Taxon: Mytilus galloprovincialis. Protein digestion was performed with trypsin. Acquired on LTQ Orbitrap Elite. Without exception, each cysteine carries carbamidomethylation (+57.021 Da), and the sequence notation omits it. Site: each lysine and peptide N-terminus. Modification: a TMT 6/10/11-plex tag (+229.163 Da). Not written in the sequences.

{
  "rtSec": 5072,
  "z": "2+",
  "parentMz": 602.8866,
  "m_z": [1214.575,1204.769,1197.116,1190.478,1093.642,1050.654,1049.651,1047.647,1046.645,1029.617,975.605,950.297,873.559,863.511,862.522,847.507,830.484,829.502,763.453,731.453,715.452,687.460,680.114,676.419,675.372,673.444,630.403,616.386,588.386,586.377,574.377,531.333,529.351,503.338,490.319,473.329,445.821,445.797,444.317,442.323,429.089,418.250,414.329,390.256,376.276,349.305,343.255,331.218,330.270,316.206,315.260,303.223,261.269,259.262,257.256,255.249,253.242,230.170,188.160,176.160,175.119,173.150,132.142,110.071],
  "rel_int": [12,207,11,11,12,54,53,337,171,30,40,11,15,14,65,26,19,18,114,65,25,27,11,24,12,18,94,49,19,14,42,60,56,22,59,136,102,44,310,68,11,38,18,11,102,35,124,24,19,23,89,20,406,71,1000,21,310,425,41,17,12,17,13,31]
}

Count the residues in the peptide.
7 residues.

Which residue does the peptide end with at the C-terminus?
Lysine, symbol K.

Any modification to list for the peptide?
None.

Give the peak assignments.
tag ion 230.17; a(1) 315.26; b(1) 343.26; y(1) 376.28; a(2) 414.33; b(2) 442.32; y(2) 490.32; b(3) 529.35; b(4) 616.39; y(4) 676.42; a(5) 687.46; b(5) 715.45; y(5) 763.45; b(6) 829.50; y(6) 862.52; parent 1204.77

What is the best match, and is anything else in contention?
LVSSVNK (confidence 95%)

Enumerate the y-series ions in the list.
y1, y2, y4, y5 and y6.

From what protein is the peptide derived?
Centriolin (MGAL_10B019106, A0A8B6DEI8), residues 1946 to 1952; it is shared, with other genes numbering 7.

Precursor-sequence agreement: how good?
Calculation gives m/z 602.8869, hence an error of -0.5 ppm.

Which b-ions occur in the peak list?
b1, b2, b3, b4, b5 and b6.